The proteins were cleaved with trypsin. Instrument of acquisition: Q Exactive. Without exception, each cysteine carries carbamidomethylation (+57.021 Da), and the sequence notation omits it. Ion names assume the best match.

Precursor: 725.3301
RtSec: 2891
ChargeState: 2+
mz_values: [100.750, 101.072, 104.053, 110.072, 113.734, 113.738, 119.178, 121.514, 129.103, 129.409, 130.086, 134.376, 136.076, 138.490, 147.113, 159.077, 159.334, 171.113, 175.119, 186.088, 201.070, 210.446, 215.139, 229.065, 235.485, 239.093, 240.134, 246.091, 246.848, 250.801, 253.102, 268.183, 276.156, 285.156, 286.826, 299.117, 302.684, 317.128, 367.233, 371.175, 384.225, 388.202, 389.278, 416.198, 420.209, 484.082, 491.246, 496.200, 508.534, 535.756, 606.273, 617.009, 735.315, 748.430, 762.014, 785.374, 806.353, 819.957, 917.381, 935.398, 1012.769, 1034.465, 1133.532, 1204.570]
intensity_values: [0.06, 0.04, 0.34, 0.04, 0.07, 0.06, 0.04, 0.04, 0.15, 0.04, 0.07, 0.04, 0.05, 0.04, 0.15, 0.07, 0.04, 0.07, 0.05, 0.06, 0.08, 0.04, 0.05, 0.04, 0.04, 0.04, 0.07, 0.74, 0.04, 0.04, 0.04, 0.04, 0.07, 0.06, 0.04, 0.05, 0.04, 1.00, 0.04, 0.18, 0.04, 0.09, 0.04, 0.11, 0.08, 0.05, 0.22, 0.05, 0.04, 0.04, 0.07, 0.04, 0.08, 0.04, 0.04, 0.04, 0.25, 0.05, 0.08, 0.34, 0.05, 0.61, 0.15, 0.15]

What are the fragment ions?
  147.113 y1
  276.156 y2
  420.209 y4
  491.246 y5
  606.273 y6
  735.315 y7
  806.353 y8
  935.398 y9
  1034.465 y10
  1133.532 y11
  1204.570 y12
  246.091 b2
  317.128 b3
  416.198 b4
  129.103 y1-H2O
  130.086 y1-NH3
  917.381 y9-H2O
  229.065 b2-NH3
  299.117 b3-H2O
  388.202 a4
  171.113 int. AV
  186.088 int. NA
  285.156 int. NAV
  384.225 int. NAVV
  104.053 M immonium

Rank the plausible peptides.
MNAVVEAEDAGSEK
Estimated confidence: 99%
Next best: n/a

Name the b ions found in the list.
b2, b3 and b4.